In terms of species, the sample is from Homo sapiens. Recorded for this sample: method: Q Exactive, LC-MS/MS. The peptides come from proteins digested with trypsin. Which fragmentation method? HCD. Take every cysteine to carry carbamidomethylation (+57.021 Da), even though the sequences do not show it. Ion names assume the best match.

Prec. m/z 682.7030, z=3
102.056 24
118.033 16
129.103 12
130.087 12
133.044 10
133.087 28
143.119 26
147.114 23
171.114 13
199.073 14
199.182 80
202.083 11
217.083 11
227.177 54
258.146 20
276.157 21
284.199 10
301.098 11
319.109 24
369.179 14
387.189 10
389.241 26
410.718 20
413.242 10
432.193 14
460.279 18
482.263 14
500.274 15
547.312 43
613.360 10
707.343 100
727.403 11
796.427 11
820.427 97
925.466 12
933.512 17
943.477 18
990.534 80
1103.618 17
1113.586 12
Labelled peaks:
y1 +K 147.11
y2 +Q[Deamidated] 276.16
y3 +L 389.24
y4 +A 460.28
y5 +S 547.31
y6 +C 707.34
y7 +L 820.43
y7 2+ 410.72
y8 +I 933.51
y9 +G 990.53
y10 +I 1103.62
b2 +IL 227.18
b4 +AD 413.24
b5 +S 500.27
b6 +I 613.36
b7 +N 727.40
b9 +SE 943.48
b11 +IG 1113.59
y1-H2O 129.10
y1-NH3 130.09
y2-H2O 258.15
b5-H2O 482.26
b8-H2O 796.43
b9-H2O 925.47
a2 199.18
int(IG-CO) 143.12
int(IG) 171.11
int(SE-H2O) 199.07
int(NS) 202.08
int(SE) 217.08
int(IGI) 284.20
int(CSA-H2O) 301.10
int(CSA) 319.11
int(LADS) 387.19
int(LCSA) 432.19
imm. E 102.06
imm. C(cam) 133.04
Sequence: ILADSINSEIGILCSALQ[Deamidated]K (0.99)
Mods: deamidation on Q18
Share of listed intensity explained: 94%
Source protein: Phenylalanine-4-hydroxylase (PAH, P00439)
Position in protein: 432-450